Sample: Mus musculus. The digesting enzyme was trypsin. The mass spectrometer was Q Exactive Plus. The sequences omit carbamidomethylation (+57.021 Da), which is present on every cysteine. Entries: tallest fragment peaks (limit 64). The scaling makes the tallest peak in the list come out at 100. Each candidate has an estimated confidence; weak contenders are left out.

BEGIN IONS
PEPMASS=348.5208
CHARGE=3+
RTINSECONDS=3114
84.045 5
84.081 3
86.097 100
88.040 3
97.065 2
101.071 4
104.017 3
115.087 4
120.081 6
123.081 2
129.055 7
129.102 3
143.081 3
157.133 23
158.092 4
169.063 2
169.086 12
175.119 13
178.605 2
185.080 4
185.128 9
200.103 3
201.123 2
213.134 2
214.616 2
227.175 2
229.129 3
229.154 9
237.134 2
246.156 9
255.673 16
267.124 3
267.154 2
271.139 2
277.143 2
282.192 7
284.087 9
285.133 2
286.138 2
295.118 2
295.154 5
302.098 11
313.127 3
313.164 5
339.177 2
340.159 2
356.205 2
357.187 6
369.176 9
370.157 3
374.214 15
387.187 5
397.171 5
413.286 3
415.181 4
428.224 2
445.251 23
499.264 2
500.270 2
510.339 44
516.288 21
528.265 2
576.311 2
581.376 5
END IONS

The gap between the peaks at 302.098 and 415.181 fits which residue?
Gap: 113.083 | Match: leucine or isoleucine (L/I) | Residue mass: 113.084

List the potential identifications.
EGDLLAAQAR - high, 99%

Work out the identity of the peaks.
84.05 (immonium E-H2O); 86.10 (immonium L/I); 88.04 (immonium D); 101.07 (immonium Q); 115.09 (int(AA-CO)); 143.08 (int(AA)); 157.13 (int(LA-CO)); 158.09 (y1-NH3); 169.06 (b2-H2O); 175.12 (y1); 185.13 (int(LA)); 200.10 (int(AQ)); 214.62 (y4-NH3++); 227.18 (int(LL)); 229.13 (y2-NH3); 246.16 (y2); 271.14 (int(AAQ)); 284.09 (b3-H2O); 286.14 (int(GDL)); 302.10 (b3); 356.21 (y3-H2O); 357.19 (y3-NH3); 374.21 (y3); 387.19 (a4); 397.17 (b4-H2O); 415.18 (b4); 428.22 (y4-NH3); 445.25 (y4); 499.26 (y5-NH3); 500.27 (a5); 516.29 (y5); 528.27 (b5)

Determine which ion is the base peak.
The annotation at m/z 86.097 is immonium L/I, which stands for the immonium ion of leucine or isoleucine.

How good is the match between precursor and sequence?
The theoretical m/z is 348.5209, which gives an error of -0.1 ppm.

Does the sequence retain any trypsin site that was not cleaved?
No site was missed.